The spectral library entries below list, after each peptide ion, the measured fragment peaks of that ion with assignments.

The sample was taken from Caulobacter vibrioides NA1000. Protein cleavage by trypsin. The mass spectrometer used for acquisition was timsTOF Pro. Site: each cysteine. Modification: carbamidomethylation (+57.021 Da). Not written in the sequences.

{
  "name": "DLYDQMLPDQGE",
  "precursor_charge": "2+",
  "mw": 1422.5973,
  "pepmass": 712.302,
  "data": [[226.118,3],[229.117,3,"b2"],[279.092,3],[315.121,3],[315.129,3,"y3-H2O"],[316.111,3,"y3-NH3"],[333.135,6,"y3"],[341.142,7,"internal-PDQ"],[351.199,2],[356.166,2],[360.159,3],[398.163,4,"internal-PDQG"],[407.151,4],[431.139,3,"y4-NH3"],[440.699,3],[448.163,8,"y4"],[454.221,2],[488.215,4,"internal-DQML"],[493.173,3],[508.216,3],[509.198,3],[510.183,2],[520.241,3,"internal-LYDQ"],[528.197,15,"y5-NH3"],[530.221,3],[545.218,100,"y5"],[562.240,3],[585.230,5],[598.314,3],[601.301,2],[602.295,3],[603.241,8],[606.250,2],[612.280,2],[622.269,2],[622.775,2],[625.235,2],[633.286,2],[635.268,23,"b5"],[635.301,5],[651.276,3],[658.303,26,"y6"],[660.760,2],[664.350,3],[673.277,7],[674.005,4],[690.302,7],[703.329,3],[721.291,3],[731.274,2],[733.332,2],[748.297,3,"b6-H2O"],[748.343,11],[749.281,2,"b6-NH3"],[766.302,30,"b6"],[789.352,3,"y7"],[790.895,2],[831.374,4],[832.389,5],[834.372,5],[851.389,8,"a7"],[862.377,4,"b7-NH3"],[879.389,24,"b7"],[975.495,2]]
}
P(correct): 0.99

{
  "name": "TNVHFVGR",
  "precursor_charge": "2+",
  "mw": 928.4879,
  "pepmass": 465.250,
  "data": [[255.144,3],[257.148,3],[270.105,8],[285.137,4],[299.664,2],[313.162,3],[315.195,2],[331.207,15,"y3"],[333.170,2],[338.657,3],[357.706,6,"y6++"],[358.693,2],[373.204,3],[373.217,2],[375.199,2],[379.172,3],[380.177,4],[384.206,3],[409.691,2],[424.233,8],[426.237,10],[429.226,2],[435.192,3,"b4-NH3"],[443.246,11],[444.081,3],[452.192,2],[452.224,6,"b4"],[453.221,6],[456.239,11,"prec-H2O++"],[456.715,2],[461.244,4,"y4-NH3"],[478.204,2],[478.275,97,"y4"],[488.230,3],[488.259,8],[513.276,2],[531.287,58],[556.279,2],[565.285,2],[571.297,5,"a5"],[598.306,9,"y5-NH3"],[598.341,2],[599.286,3,"b5"],[600.296,3],[615.332,31],[615.334,100,"y5"],[615.360,8],[625.314,9],[626.367,3],[641.317,3],[644.369,39],[671.386,2],[694.362,2],[702.344,2],[714.402,72,"y6"],[724.328,3],[725.399,3],[794.401,9],[811.428,4],[826.445,3],[828.444,22,"y7"],[839.419,34],[911.467,7],[929.491,62,"prec"]]
}
P(correct): 0.99

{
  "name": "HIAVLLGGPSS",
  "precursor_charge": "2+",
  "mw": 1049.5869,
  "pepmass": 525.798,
  "data": [[250.165,9],[251.143,14],[290.130,9,"y3"],[316.021,8],[322.153,10],[327.118,13],[347.157,14,"y4"],[350.143,9],[350.182,9],[351.030,8],[353.229,11],[353.723,13],[355.067,7],[368.147,11],[377.180,10],[401.213,10],[405.054,14],[415.164,9],[417.656,11],[421.250,50,"b4"],[429.134,9],[435.102,8],[437.162,8],[438.302,11],[458.205,8],[464.235,11],[480.707,15],[482.368,11],[491.169,7],[497.704,12],[499.249,10,"y6-H2O"],[510.370,10],[513.211,10],[513.236,13],[516.236,13],[534.338,46,"b5"],[534.356,10],[550.126,8],[563.364,8],[568.314,8],[593.320,8],[594.316,8],[600.299,7],[623.340,13],[624.408,11],[630.339,20,"y7"],[637.354,13],[644.389,9],[647.409,20],[647.425,62,"b6"],[659.828,10],[664.812,10],[681.206,11],[686.436,10,"b7-H2O"],[694.354,8],[696.350,10],[704.444,30,"b7"],[733.470,9,"a8"],[757.434,8],[761.440,8],[761.464,100,"b8"],[762.488,10],[842.453,9],[943.321,12]]
}
P(correct): 0.98

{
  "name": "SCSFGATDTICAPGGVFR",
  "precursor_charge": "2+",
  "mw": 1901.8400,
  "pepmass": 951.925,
  "data": [[244.093,4],[244.116,2],[362.126,2],[377.134,3],[395.134,3],[412.169,2],[432.190,2],[454.224,2],[464.149,3],[466.178,2],[482.164,4,"b4"],[498.198,2],[535.297,5,"y5"],[541.197,3],[542.192,2],[561.231,3],[610.226,10,"b6"],[614.288,2],[632.352,53,"y6"],[675.255,4],[688.304,2],[693.273,8,"b7-H2O"],[695.314,2],[703.387,17,"y7"],[703.404,6],[705.380,4],[706.339,2],[716.564,4],[718.579,2],[724.342,2],[730.328,8],[784.889,2,"y15++"],[785.378,7],[793.363,5],[820.391,2],[826.312,5,"b8"],[827.459,2],[828.395,7,"y16++"],[863.416,28,"y8"],[894.494,2],[897.878,4],[909.341,4,"b9-H2O"],[927.362,3,"b9"],[928.349,2],[942.921,3,"prec-H2O++"],[954.464,6],[976.504,7,"y9"],[1022.434,9,"b10-H2O"],[1042.417,3],[1077.554,3,"y10"],[1079.522,2],[1162.486,2],[1177.596,3],[1182.455,5,"b11-H2O"],[1192.571,4,"y11"],[1202.461,2],[1272.499,4],[1293.642,7,"y12"],[1294.629,3],[1408.749,3],[1886.852,12],[1901.912,23],[1902.847,100,"prec"],[1906.865,9]]
}
P(correct): 0.99

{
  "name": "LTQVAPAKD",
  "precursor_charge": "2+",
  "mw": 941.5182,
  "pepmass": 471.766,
  "data": [[210.124,2],[215.620,2,"y4++"],[230.116,1],[233.146,2],[240.093,2],[240.100,4],[254.148,1],[262.140,10,"y2"],[268.162,2,"internal-VAP"],[282.119,1],[297.167,3],[297.192,6,"internal-PAK"],[298.183,2],[311.168,2,"internal-TQV-H2O"],[325.187,6,"b3-H2O"],[329.180,4,"internal-TQV"],[333.172,4,"y3"],[339.173,2],[339.196,2],[343.197,5,"b3"],[352.158,1],[355.690,11,"y7-H2O++"],[356.184,4,"y7-NH3++"],[365.200,3],[368.224,4],[369.234,2],[376.184,2],[376.685,2],[384.656,1],[385.663,2],[386.238,2],[393.680,4],[400.212,3],[407.711,3],[413.224,1],[414.200,2],[415.224,2,"y8++"],[415.718,3],[421.220,1],[421.252,6],[424.253,1,"b4-H2O"],[430.227,100,"y4"],[442.262,4,"b4"],[449.237,2],[468.273,2],[484.243,2,"y5-NH3"],[495.287,6,"b5-H2O"],[501.265,61,"y5"],[513.300,3,"b5"],[568.300,2],[600.333,42,"y6"],[603.285,3],[605.300,3],[663.392,3],[689.408,2],[702.299,2],[710.377,24,"y7-H2O"],[711.367,20,"y7-NH3"],[728.390,37,"y7"],[743.345,2],[794.399,1],[811.414,4],[812.429,3],[829.440,16,"y8"]]
}
P(correct): 0.99

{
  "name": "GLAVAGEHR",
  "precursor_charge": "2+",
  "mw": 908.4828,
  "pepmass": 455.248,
  "data": [[235.113,5],[242.143,8],[245.112,10],[250.125,3],[271.080,6],[278.183,3],[285.149,6,"y5++"],[294.435,4],[294.995,4],[295.152,4,"y2-NH3"],[296.195,4],[312.176,18,"y2"],[312.792,4],[313.184,7],[313.221,3],[334.679,7,"y6++"],[335.175,14],[347.801,6],[367.188,4],[372.819,6],[372.831,7],[373.750,4],[374.817,7],[384.187,3],[384.259,3,"a5"],[395.171,4],[397.185,5],[397.836,4],[412.253,3,"b5"],[426.737,6,"y8++"],[438.733,4],[440.197,3],[478.228,3],[481.212,5,"y4-NH3"],[494.237,4],[498.240,53,"y4"],[498.268,7],[500.385,5],[524.287,4],[536.228,4],[551.267,5,"y5-H2O"],[552.249,6,"y5-NH3"],[553.259,9],[569.276,100,"y5"],[569.323,12],[570.305,3],[570.339,5],[571.303,3],[582.294,3],[621.396,4],[648.395,3],[649.420,5],[651.325,9,"y6-NH3"],[662.319,4],[668.347,57,"y6"],[668.376,3],[680.302,3],[680.351,4],[681.301,4],[682.348,4],[739.371,40],[739.386,70,"y7"],[742.391,5],[878.408,4]]
}
P(correct): 0.99